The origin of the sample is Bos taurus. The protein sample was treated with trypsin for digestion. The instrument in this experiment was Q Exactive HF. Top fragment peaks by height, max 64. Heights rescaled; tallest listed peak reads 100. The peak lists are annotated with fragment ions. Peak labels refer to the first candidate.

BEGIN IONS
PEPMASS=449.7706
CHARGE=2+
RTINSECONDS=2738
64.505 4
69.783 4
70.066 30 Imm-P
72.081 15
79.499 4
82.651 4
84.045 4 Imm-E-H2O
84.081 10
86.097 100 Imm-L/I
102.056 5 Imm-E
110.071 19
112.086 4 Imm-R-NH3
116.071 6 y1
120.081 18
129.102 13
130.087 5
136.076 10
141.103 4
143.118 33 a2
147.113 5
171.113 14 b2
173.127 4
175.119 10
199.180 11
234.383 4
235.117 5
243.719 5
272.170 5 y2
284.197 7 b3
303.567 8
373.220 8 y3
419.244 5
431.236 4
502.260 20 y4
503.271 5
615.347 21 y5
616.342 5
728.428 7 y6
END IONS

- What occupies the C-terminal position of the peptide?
  Proline [P].

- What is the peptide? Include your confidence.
  GLLLETRP
Confidence: firm, 99%
Alternative assignments: n/a

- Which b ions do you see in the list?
  b2 and b3.

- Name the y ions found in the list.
  y1, y2, y3, y4, y5 and y6.

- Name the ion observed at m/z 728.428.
  The annotation at m/z 728.428 is y6, which stands for the last 6 residues (LLETRP), charge 1+.

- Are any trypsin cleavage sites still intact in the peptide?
  The peptide contains none.